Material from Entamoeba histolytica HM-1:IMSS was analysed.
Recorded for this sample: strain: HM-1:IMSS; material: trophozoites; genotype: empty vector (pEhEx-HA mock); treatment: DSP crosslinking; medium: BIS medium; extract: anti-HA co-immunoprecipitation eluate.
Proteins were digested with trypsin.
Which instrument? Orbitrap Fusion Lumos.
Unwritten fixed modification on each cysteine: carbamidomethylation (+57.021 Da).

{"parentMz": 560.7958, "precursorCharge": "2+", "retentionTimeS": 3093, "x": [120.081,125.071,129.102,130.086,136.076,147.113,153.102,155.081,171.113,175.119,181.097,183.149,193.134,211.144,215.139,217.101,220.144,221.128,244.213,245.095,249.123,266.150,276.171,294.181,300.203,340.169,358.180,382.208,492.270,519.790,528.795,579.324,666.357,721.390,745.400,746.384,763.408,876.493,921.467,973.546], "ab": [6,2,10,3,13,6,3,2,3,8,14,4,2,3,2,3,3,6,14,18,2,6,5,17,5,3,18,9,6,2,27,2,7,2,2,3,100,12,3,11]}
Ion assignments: 763.41 = y6, 528.80 = precursor-CH4SO^2, 245.10 = b2, 358.18 = b3, 294.18 = b3-CH4SO, 181.10 = b2-CH4SO, 136.08 = imm Y, 876.49 = y7, 973.55 = y8, 382.21 = y6^2, 175.12 = y1, 666.36 = y5, 183.15 = internal-PL-CO, 746.38 = y6-NH3, 217.10 = a2, 211.14 = internal-PL, 340.17 = b3-H2O, 745.40 = y6-H2O, 579.32 = y4
Best match: M[+15.9949]PLPSQYLR
Confidence: 0.99
Mods: oxidation on M1
Matched intensity: 75%
Bond coverage: 6 of 8
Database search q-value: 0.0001
Protein: PPi-type phosphoenolpyruvate carboxykinase 1 (PEPCK1, C4LY96)
Protein positions: 613-621
Precursor neutral mass: 1119.577 Da
Residues the ladder does not order: Q6-L8